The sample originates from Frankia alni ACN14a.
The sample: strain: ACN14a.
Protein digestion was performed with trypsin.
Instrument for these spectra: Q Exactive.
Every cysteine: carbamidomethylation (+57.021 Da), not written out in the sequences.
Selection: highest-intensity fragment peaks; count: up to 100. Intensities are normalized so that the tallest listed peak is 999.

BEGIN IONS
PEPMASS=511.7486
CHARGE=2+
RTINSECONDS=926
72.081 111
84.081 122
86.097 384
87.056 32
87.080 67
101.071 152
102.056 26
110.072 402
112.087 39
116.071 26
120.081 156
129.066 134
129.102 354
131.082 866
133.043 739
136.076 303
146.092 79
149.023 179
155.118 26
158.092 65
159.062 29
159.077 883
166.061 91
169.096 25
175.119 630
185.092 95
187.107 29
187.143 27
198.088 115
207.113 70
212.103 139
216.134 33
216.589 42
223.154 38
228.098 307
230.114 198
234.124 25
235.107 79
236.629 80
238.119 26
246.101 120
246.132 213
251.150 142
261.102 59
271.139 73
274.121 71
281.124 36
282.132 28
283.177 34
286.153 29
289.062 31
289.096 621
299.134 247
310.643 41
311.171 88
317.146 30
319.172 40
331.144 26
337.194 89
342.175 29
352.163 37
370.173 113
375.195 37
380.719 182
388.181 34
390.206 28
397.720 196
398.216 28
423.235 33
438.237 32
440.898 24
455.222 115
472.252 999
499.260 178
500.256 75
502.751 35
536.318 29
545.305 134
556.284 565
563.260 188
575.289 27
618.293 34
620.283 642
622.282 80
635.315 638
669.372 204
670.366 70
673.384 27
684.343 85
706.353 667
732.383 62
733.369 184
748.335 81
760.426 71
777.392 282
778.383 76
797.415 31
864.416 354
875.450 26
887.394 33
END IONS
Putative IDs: {"SASAAYPAER": "99%"}
Formula: C43H67N13O16
Theoretical neutral mass: 1021.4829 Da
Share of listed intensity explained: 45%
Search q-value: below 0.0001
Source protein: Uncharacterized protein (FRAAL1381, Q0RQY3)
Species: Frankia alni
Peak identities: E immonium = 102.06 | R-NH3 immonium = 112.09 | a2 = 131.08 | Y immonium = 136.08 | y1-NH3 = 158.09 | b2 = 159.08 | internal PA = 169.10 | y1 = 175.12 | internal AY-CO = 207.11 | internal ASA-H2O = 212.10 | b3-H2O = 228.10 | internal ASA = 230.11 | internal AY = 235.11 | y2-H2O = 286.15 | b4-H2O = 299.13 | b4 = 317.15 | b5-H2O = 370.17 | y3 = 375.20 | b5 = 388.18 | y4-NH3 = 455.22 | y4 = 472.25 | y5-NH3 = 618.29 | y5 = 635.32 | y6 = 706.35 | y7 = 777.39 | y8 = 864.42